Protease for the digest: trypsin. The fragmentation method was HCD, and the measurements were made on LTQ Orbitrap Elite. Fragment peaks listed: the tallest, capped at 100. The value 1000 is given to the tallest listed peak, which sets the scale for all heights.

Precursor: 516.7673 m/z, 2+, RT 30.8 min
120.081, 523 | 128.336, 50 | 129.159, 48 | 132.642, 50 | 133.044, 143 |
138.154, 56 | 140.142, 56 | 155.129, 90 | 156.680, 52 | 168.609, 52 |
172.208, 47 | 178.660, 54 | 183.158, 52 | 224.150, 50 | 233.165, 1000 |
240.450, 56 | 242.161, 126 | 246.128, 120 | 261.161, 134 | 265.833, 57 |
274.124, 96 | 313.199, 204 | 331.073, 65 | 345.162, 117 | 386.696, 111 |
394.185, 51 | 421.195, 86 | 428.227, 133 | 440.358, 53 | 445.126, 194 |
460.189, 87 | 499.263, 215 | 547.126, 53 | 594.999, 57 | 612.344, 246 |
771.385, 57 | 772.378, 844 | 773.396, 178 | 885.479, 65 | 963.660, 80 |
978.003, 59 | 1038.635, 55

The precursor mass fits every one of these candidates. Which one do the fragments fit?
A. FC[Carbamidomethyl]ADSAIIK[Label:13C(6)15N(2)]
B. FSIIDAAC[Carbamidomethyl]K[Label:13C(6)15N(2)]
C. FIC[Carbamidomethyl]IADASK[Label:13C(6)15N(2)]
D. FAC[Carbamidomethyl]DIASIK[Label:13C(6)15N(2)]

Choose C, FIC[Carbamidomethyl]IADASK[Label:13C(6)15N(2)]. Matched ions (b and y): 2 for A, 2 for B, 11 for C and 2 for D.

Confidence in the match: 99%
Interpreted peaks: y1 at 155.13; y2 at 242.16; y3 at 313.20; y4 at 428.23; y5 at 499.26; y6 at 612.34; y7 at 772.38; y7(2+) at 386.70; y8 at 885.48; b2 at 261.16; b3 at 421.20; y2-18 at 224.15; a2 at 233.17; int IC[Carbamidomethyl]-28 at 246.13; int IC[Carbamidomethyl] at 274.12; int C[Carbamidomethyl]IA at 345.16; int C[Carbamidomethyl]IAD at 460.19; imm. F at 120.08; imm. C(cam) at 133.04